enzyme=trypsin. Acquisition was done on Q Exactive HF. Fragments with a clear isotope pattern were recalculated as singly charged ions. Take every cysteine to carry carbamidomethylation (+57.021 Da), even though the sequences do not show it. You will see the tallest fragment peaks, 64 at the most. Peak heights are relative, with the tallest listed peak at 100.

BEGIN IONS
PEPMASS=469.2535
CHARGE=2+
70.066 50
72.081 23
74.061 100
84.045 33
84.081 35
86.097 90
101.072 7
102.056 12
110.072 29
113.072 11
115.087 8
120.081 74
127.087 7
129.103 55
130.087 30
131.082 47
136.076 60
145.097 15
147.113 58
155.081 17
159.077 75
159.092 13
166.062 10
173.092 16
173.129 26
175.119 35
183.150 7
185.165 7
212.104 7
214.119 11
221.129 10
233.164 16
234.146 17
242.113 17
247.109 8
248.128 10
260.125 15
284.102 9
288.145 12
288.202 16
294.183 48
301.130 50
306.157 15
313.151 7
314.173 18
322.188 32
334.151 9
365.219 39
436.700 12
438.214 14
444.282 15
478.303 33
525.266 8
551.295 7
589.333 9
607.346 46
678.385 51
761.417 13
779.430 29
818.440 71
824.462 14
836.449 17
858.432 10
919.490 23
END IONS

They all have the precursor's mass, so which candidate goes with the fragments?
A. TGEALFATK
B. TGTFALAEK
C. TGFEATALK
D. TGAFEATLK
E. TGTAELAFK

E
Per candidate, the matched b and y ions number 4 for A, 6 for B, 4 for C, 4 for D and 10 for E.

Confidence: very high, 99%
Labelled peaks: a1 (74.061) | imm. L/I (86.097) | b2 (159.077) | imm. F (120.081) | y8-18 (818.440) | y1 (147.113) | y1-18 (129.103) | y6 (678.385) | y2 (294.183) | a2 (131.082) | y5 (607.346) | y3 (365.219) | imm. K-17 (84.081) | imm. E-18 (84.045) | y4 (478.303) | y1-17 (130.087) | y7 (779.430) | internal AEL (314.173) | b3-18 (242.113) | y8 (836.449) | internal TA-18 (155.081) | internal TA (173.092) | internal TA-28 (145.097) | b3 (260.125) | y7-18 (761.417) | imm. E (102.056) | y5-18 (589.333) | b4-18 (313.151)